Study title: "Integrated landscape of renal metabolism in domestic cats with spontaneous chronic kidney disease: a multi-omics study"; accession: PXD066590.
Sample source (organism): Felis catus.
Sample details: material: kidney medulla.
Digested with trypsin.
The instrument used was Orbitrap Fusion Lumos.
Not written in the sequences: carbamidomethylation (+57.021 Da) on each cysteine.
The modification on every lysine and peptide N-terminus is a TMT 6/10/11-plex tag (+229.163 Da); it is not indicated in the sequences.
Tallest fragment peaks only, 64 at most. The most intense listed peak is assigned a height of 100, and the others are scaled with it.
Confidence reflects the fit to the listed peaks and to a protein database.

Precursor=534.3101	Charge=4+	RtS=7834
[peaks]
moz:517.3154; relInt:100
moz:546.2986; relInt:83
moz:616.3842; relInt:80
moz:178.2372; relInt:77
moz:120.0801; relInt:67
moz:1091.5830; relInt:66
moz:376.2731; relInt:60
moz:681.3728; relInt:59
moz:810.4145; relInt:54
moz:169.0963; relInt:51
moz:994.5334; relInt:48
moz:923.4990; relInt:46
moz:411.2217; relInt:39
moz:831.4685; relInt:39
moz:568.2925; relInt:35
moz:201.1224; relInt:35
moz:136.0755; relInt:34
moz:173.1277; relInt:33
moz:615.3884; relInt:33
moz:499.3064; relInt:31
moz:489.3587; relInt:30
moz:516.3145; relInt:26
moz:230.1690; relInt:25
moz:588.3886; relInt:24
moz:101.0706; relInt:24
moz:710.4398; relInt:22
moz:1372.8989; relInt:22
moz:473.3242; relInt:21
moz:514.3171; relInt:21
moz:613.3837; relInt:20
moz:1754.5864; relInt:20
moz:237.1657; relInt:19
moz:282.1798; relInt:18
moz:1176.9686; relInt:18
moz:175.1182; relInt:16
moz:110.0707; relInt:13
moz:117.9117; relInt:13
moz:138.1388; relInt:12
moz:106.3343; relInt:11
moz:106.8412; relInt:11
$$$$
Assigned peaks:
m/z 175.1182: y1 +R
m/z 568.2925: y5
m/z 681.3728: y6 +I
m/z 810.4145: y7 +E
m/z 923.4990: y8 +L
m/z 994.5334: y9 +A
m/z 1091.5830: y10 +P
m/z 546.2986: y10^2+
m/z 517.3154: b3 +ISS
m/z 616.3842: b4 +V
m/z 831.4685: b6 +QS
m/z 499.3064: b3-18
m/z 588.3886: a4
m/z 169.0963: int PA
m/z 173.1277: int SI-28
m/z 201.1224: int SI
m/z 282.1798: int PAL
m/z 411.2217: int PALE
m/z 101.0706: Imm-Q
m/z 110.0707: Imm-H
m/z 230.1690: intact tag
Ranking:
  ISSVQSIVPALEIANAHR (confidence 99%)
Mods: only the fixed ones
Molecular formula: C91[13C]4H161N26[15N]O28
Precursor error: +0.2 ppm
Explained intensity: 63%
Bond coverage: 10 of 17